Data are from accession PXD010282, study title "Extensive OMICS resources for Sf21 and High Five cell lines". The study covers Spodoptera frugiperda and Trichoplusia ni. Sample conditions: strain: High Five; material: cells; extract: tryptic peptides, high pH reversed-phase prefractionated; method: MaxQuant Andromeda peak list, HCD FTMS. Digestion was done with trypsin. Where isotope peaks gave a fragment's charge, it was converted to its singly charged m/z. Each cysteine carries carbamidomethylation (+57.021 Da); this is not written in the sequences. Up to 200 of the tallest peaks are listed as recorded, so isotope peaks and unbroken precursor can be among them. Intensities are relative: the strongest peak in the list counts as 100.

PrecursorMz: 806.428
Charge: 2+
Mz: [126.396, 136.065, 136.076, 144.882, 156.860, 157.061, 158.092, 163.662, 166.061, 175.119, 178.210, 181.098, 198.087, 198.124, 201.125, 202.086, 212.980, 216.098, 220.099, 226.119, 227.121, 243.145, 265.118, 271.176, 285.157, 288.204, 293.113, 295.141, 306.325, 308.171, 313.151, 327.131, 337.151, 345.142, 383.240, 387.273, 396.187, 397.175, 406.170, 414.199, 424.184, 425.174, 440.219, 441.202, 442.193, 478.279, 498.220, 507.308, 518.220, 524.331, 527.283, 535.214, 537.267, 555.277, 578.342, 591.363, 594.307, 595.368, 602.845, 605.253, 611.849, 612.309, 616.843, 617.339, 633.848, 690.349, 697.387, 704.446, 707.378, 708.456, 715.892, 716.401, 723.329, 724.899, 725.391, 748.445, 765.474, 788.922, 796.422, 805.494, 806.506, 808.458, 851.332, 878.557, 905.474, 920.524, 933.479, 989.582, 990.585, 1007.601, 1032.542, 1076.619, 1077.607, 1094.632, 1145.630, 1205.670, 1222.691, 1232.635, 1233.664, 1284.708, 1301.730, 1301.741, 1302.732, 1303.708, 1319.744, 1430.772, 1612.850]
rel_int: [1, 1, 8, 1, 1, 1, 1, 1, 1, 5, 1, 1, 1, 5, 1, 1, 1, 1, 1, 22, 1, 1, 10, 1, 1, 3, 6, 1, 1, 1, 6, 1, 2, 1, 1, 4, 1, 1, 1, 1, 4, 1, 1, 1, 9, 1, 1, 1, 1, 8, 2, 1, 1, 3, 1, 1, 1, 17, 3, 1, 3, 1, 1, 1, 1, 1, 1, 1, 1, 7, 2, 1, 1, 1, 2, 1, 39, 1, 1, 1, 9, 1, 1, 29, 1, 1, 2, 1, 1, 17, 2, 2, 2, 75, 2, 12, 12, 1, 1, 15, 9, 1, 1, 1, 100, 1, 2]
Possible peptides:
1. YEPQSELGIAHVIR (0.99)
Calculated mass: 1610.8417 Da
Explained intensity: 86%
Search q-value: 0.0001
Source protein: Cytochrome b-c1 complex subunit 2, mitochondrial-like (LOC113496410, A0A7E5VSY1)
Order not shown by the fragments: none
Assignments: y12+ at 1319.74 | y10+ at 1094.63 | y7+ at 765.47 | y8+ at 878.56 | internal PQ at 226.12 | y9+ at 1007.60 | y5+ at 595.37 | y11-NH3+ at 1205.67 | y11+ at 1222.69 | a2+ at 265.12 | y12-H2O+ at 1301.73 | internal EPQS at 442.19 | y4+ at 524.33 | Imm-Y at 136.08 | y6+ at 708.46 | internal PQS at 313.15 | b2+ at 293.11 | internal PQ-CO at 198.12 | y1+ at 175.12 | y3+ at 387.27 | internal PQSEL at 555.28 | y2+ at 288.20 | y11++ at 611.85 | y11-H2O++ at 602.85 | y10-NH3+ at 1077.61 | y13-H2O++ at 715.89 | y10-H2O+ at 1076.62 | internal PQS-H2O at 295.14 | internal PQ M+1 at 227.12 | y12-H2O+ M+1 at 1302.73 | internal QS at 216.10 | internal QSE at 345.14 | y5-NH3+ at 578.34 | y7++ at 383.24 | internal QSE-H2O at 327.13 | internal QS-H2O at 198.09 | b4+ at 518.22 | y4-NH3+ at 507.31 | b5+ at 605.25 | y13++ at 724.90 | y7-NH3+ at 748.45 | y9-H2O+ at 989.58 | y13-H2O+ at 1430.77 | internal AHV at 308.17 | y2-NH3+ at 271.18 | y1-NH3+ at 158.09